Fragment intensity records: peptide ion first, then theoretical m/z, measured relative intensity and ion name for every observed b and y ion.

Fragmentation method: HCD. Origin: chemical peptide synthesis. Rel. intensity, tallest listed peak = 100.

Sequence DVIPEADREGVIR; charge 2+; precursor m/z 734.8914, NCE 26
```
175.119 = 29 y(1)
215.103 = 24 b(2)
288.203 = 2 y(2)
328.187 = 6 b(3)
365.222 = 49 y(6)^2+
387.271 = 2 y(3)
422.735 = 1 y(7)^2+
444.293 = 14 y(4)
458.254 = 20 y(8)^2+
554.282 = 1 b(5)
571.302 = 41 y(10)^2+
573.336 = 3 y(5)
627.844 = 10 y(11)^2+
677.378 = 100 y(12)^2+
729.437 = 8 y(6)
740.346 = 2 b(7)
1025.490 = 4 b(9)
1141.596 = 4 y(10)
1181.580 = 1 b(11)
1294.664 = 8 b(12)
```

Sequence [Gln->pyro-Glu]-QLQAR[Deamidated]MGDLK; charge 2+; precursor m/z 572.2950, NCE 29
```
147.113 = 13 y(1)
225.123 = 13 b(2)
260.197 = 31 y(2)
353.182 = 100 b(3)
424.219 = 25 b(4)
432.245 = 43 y(4)
460.237 = 3 y(8)^2+
563.286 = 83 y(5)
581.304 = 4 b(5)
720.371 = 12 y(6)
791.408 = 23 y(7)
```

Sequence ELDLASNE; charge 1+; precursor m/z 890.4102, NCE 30
```
243.134 = 12 b(2)
262.103 = 25 y(2)
349.135 = 16 y(3)
358.161 = 100 b(3)
471.245 = 34 b(4)
533.257 = 8 y(5)
542.282 = 32 b(5)
```

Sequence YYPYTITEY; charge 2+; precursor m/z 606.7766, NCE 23
```
182.081 = 100 y(1)
311.124 = 6 y(2)
327.134 = 13 b(2)
412.171 = 20 y(3)
424.187 = 3 b(3)
525.255 = 4 y(4)
626.303 = 4 y(5)
688.298 = 8 b(5)
801.382 = 16 b(6)
886.419 = 18 y(7)
902.429 = 10 b(7)
```

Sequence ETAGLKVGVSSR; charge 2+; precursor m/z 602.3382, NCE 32
```
175.119 = 21 y(1)
231.098 = 9 b(2)
262.151 = 4 y(2)
349.183 = 12 y(3)
359.156 = 19 b(4)
366.722 = 12 y(7)^2+
423.264 = 5 y(8)^2+
448.251 = 4 y(4)
451.775 = 15 y(9)^2+
472.240 = 7 b(5)
487.293 = 31 y(10)^2+
505.273 = 93 y(5)
537.817 = 28 y(11)^2+
604.341 = 100 y(6)
699.404 = 10 b(7)
732.436 = 84 y(7)
845.520 = 14 y(8)
902.542 = 36 y(9)
973.579 = 27 y(10)
```

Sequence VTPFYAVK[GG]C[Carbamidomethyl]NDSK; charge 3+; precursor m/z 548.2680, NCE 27
```
147.113 = 7 y(1)
201.123 = 29 b(2)
234.145 = 11 y(2)
433.195 = 5 y(6)^2+
463.215 = 5 y(4)
482.729 = 6 y(7)^2+
518.248 = 3 y(8)^2+
599.780 = 8 y(9)^2+
623.245 = 16 y(5)
673.314 = 7 y(10)^2+
721.840 = 100 y(11)^2+
772.364 = 11 y(12)^2+
778.413 = 7 b(7)
865.383 = 16 y(6)
964.452 = 9 y(7)
1035.489 = 12 y(8)
1198.552 = 12 y(9)
```

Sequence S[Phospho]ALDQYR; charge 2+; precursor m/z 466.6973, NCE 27
```
175.119 = 5 y(1)
239.043 = 4 b(2)
338.182 = 10 y(2)
347.680 = 14 y(5)^2+
352.127 = 5 b(3)
466.241 = 28 y(3)
581.268 = 100 y(4)
694.352 = 33 y(5)
765.389 = 11 y(6)
```

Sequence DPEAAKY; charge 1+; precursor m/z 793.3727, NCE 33
```
213.087 = 22 b(2)
310.176 = 57 y(2)
342.130 = 82 b(3)
381.213 = 19 y(3)
413.167 = 95 b(4)
452.250 = 28 y(4)
484.204 = 79 b(5)
581.293 = 7 y(5)
612.299 = 13 b(6)
678.346 = 100 y(6)
```

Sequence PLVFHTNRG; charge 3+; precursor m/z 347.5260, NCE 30
```
211.144 = 26 b(2)
232.140 = 3 y(2)
292.649 = 59 y(5)^2+
310.213 = 17 b(3)
346.183 = 19 y(3)
366.183 = 31 y(6)^2+
415.717 = 11 y(7)^2+
447.231 = 100 y(4)
457.281 = 3 b(4)
472.259 = 6 y(8)^2+
584.290 = 51 y(5)
731.358 = 49 y(6)
830.427 = 5 y(7)
```

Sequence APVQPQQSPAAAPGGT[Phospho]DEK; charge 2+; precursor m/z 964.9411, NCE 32
```
169.097 = 29 b(2)
268.166 = 34 b(3)
276.155 = 27 y(2)
396.224 = 86 b(4)
767.333 = 28 y(15)^2+
783.292 = 100 y(7)
836.426 = 20 b(8)
854.329 = 29 y(8)
925.366 = 19 y(9)
1075.553 = 22 b(11)
1093.456 = 37 y(11)
1146.590 = 39 b(12)
1533.658 = 34 y(15)
```

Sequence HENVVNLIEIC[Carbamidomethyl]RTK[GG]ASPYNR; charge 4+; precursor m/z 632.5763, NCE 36
```
175.119 = 8 y(1)
267.109 = 7 b(2)
289.162 = 2 y(2)
290.148 = 5 b(5)^2+
347.169 = 3 b(6)^2+
381.152 = 11 b(3)
403.711 = 3 b(7)^2+
452.225 = 9 y(3)
480.220 = 37 b(4)
549.278 = 11 y(4)
579.289 = 17 b(5)
603.821 = 4 y(9)^2+
636.310 = 8 y(5)
683.836 = 17 y(10)^2+
693.331 = 39 b(6)
707.347 = 7 y(6)
740.378 = 31 y(11)^2+
789.906 = 2 b(13)^2+
804.899 = 100 y(12)^2+
806.416 = 20 b(7)
861.441 = 41 y(13)^2+
917.983 = 8 y(14)^2+
949.485 = 2 y(7)
975.005 = 10 y(15)^2+
1050.533 = 4 y(8)
```

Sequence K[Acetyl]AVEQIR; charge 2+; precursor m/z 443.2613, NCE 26
```
175.119 = 9 y(1)
242.150 = 40 b(2)
288.203 = 5 y(2)
341.218 = 19 b(3)
416.262 = 12 y(3)
470.261 = 2 b(4)
545.304 = 39 y(4)
644.373 = 100 y(5)
711.404 = 1 b(6)
715.410 = 53 y(6)
```

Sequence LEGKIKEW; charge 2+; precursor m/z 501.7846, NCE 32
```
205.097 = 90 y(1)
243.134 = 24 b(2)
300.155 = 19 b(3)
334.140 = 10 y(2)
335.218 = 5 b(6)^2+
399.740 = 24 b(7)^2+
428.250 = 67 b(4)
541.334 = 100 b(5)
575.319 = 63 y(4)
669.429 = 27 b(6)
798.472 = 47 b(7)
```

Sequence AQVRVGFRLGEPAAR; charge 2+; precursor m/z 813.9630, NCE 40
```
175.119 = 66 y(1)
200.103 = 84 b(2)
246.156 = 6 y(2)
299.171 = 13 b(3)
317.193 = 3 y(3)
414.246 = 100 y(4)
455.272 = 23 b(4)
457.770 = 7 b(8)^2+
537.296 = 3 y(10)^2+
542.822 = 4 b(10)^2+
543.289 = 3 y(5)
554.341 = 3 b(5)
586.830 = 4 y(11)^2+
600.310 = 12 y(6)
607.344 = 28 b(11)^2+
611.362 = 3 b(6)
655.870 = 4 b(12)^2+
664.881 = 3 y(12)^2+
691.389 = 5 b(13)^2+
713.394 = 23 y(7)
726.907 = 13 b(14)^2+
758.431 = 6 b(7)
869.495 = 4 y(8)
1016.564 = 10 y(9)
1084.637 = 4 b(10)
1172.653 = 5 y(11)
1213.680 = 6 b(11)
```